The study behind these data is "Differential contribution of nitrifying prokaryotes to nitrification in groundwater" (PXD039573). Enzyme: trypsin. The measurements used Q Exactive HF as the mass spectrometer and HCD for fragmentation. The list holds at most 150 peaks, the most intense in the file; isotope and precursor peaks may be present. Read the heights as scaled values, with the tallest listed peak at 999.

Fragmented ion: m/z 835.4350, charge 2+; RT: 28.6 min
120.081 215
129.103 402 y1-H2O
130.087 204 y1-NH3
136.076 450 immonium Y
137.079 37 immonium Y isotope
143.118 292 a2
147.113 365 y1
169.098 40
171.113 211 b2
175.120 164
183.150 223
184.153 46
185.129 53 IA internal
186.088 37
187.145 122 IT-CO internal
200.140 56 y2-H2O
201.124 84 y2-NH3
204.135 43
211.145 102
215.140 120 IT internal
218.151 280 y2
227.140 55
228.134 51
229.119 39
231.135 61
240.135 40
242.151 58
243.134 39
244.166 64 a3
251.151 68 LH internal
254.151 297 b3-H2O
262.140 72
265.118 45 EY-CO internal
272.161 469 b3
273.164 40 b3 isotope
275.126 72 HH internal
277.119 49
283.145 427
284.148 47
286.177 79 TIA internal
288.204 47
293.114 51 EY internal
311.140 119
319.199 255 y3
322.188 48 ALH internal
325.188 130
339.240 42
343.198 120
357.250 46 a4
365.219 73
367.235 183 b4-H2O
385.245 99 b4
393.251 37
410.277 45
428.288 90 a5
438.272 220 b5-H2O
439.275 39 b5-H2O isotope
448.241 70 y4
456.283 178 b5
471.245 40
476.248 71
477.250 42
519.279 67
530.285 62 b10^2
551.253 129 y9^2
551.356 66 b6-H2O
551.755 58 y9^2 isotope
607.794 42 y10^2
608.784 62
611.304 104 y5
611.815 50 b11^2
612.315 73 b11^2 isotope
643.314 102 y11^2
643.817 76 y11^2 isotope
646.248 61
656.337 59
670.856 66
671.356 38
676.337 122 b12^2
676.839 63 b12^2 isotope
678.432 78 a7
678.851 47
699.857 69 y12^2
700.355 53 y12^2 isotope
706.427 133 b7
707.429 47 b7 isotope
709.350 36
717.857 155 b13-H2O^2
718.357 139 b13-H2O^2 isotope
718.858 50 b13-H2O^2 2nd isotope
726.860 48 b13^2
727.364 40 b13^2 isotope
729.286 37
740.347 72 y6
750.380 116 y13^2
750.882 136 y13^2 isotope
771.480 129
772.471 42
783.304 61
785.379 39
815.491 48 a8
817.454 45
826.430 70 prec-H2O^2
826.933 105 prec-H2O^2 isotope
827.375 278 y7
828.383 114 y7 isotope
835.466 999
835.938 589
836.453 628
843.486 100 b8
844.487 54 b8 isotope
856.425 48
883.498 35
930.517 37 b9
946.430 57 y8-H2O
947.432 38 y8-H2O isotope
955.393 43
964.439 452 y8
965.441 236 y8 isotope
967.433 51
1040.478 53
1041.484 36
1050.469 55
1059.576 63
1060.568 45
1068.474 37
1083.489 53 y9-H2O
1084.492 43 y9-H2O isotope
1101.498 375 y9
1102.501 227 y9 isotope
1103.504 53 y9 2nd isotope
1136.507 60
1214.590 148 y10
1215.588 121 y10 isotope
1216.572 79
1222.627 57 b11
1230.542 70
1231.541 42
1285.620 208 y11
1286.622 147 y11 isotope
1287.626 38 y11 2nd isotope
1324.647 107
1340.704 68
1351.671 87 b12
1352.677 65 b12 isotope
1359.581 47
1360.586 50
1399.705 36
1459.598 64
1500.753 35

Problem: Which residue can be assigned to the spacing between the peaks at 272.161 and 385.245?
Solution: Taking the difference yields 113.084, in agreement with leucine or isoleucine (L/I), residue mass 113.084.

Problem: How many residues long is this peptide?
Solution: 15 residues in total.

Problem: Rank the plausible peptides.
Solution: GITIALHHSEYETAK - 99%

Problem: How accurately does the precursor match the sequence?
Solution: We calculate m/z 835.4308, so the error is +5.0 ppm.

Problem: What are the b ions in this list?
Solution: b2, b3, b4, b5, b7, b8, b9, b10, b11, b12 and b13.

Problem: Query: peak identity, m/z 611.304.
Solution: The signal at m/z 611.304 is annotated y5: the last 5 residues (YETAK), charge 1+.